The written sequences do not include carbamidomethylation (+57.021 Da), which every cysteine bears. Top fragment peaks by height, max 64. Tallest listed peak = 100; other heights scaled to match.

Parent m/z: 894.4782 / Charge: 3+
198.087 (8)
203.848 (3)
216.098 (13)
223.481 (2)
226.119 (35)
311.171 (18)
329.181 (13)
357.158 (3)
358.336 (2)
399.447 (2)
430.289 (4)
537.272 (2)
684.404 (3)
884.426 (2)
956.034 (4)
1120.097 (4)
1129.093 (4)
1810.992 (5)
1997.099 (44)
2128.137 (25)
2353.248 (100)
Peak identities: y3 +RVR at 430.289 | y12^2 at 684.404 | y15 +EQW at 1810.992 | y17 +SV at 1997.099 | y18 +M at 2128.137 | y20 +PQ at 2353.248 | b2 +QS at 216.098 | b3 +L at 329.181 | y19-NH3^2 at 1120.097 | b2-H2O at 198.087 | b3-H2O at 311.171 | b5-NH3 at 537.272 | int PQ at 226.119 | int PQM at 357.158
Sequence: QSLPQMSVEQWGNVLVVIQDRVR
Confidence: 0.90
Other candidates: none in contention
Explained intensity: 93%; Bonds covered: 7 of 22; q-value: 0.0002; Protein match: Putative UDP-glucose-hexose-1-phosphate uridylyltransferase (galT, A0A060HP03); Residues: 121-143; Taxon: Nitrososphaera viennensis; Neutral mass: 2680.413 Da; Residues whose order the peaks leave open: Q1-S2, P4-Q5, S7-V8, E9-W11, G12-D20, R21-R23

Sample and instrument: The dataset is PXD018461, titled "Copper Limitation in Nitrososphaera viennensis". The sample analysed here came from Nitrososphaera viennensis EN76. Conditions of this sample: strain: EN76; material: cells; treatment: copper limitation (TETA chelator); time: 13 days; extract: TRIzol protein extract. The protease here was trypsin. The mass spectrometer used for acquisition was Q Exactive Plus. Peaks come from MaxQuant's processed lists, in which most multiply charged fragments are given as 1+.